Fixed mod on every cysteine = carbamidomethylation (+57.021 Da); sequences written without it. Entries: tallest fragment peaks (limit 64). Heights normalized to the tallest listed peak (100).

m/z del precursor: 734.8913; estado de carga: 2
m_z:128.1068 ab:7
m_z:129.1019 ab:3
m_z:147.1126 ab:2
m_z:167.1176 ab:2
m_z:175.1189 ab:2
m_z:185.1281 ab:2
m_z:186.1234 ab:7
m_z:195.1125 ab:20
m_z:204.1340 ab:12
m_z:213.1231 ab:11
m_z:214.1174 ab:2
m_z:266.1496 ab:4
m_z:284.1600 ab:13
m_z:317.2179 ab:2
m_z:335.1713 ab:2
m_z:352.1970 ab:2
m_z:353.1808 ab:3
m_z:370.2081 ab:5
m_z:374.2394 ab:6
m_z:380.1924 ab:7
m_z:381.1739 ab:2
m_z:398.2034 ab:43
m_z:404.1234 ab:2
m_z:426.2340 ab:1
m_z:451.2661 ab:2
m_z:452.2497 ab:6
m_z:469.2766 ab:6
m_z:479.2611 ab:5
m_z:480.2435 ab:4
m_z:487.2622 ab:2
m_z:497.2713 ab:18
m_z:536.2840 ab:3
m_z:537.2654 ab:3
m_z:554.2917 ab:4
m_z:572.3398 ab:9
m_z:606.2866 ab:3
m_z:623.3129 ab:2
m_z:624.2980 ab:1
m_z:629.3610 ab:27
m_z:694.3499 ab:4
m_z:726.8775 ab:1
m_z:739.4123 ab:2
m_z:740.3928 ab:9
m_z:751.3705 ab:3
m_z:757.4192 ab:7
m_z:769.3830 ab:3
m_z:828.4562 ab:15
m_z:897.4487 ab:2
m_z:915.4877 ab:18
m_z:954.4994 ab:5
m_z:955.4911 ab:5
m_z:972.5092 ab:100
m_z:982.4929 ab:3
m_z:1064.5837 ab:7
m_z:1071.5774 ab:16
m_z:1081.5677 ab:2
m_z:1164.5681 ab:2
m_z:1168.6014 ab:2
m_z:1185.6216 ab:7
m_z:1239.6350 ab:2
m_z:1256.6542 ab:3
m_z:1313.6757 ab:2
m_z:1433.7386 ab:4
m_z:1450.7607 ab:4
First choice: [+42.0106]-LGANVGSAQGPTGLGK
Match probability: 40%
Other candidates: none of these - 60%
Observed mass: 1467.768 Da
Peaks accounted for: a1 (128.1068) | y1-H2O (129.1019) | y1 (147.1126) | a2 (185.1281) | y2-H2O (186.1234) | b2-H2O (195.1125) | y2 (204.1340) | b2 (213.1231) | internal NV (214.1174) | b3-H2O (266.1496) | b3 (284.1600) | y3 (317.2179) | y8-H2O^2+ (370.2081) | y4 (374.2394) | b4-H2O (380.1924) | b4-NH3 (381.1739) | b4 (398.2034) | internal PTGLG (426.2340) | a5 (469.2766) | b5-H2O (479.2611) | b5-NH3 (480.2435) | b5 (497.2713) | b6-NH3 (537.2654) | b6 (554.2917) | y6 (572.3398) | b7-H2O (623.3129) | b7-NH3 (624.2980) | y7 (629.3610) | b8-H2O (694.3499) | y8-H2O (739.4123) | y8-NH3 (740.3928) | y8 (757.4192) | y9 (828.4562) | b10 (897.4487) | y10 (915.4877) | y11-H2O (954.4994) | y11-NH3 (955.4911) | y11 (972.5092) | y12 (1071.5774) | y13-NH3 (1168.6014) | y13 (1185.6216) | y14-NH3 (1239.6350) | y14 (1256.6542) | y15 (1313.6757)

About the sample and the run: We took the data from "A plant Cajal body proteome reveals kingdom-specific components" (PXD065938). The origin of the sample is Nicotiana benthamiana. Sample conditions: material: leaf nuclear fractions and isolated Cajal bodies; extract: fluorescence-activated sorted nuclei and particles, crosslink reversed; method: label-free, Orbitrap Exploris 480, top20 HCD; pooled peak list. Digestion of the proteins employed trypsin. Fragment peaks have been charge-reduced to 1+ wherever their charge could be determined.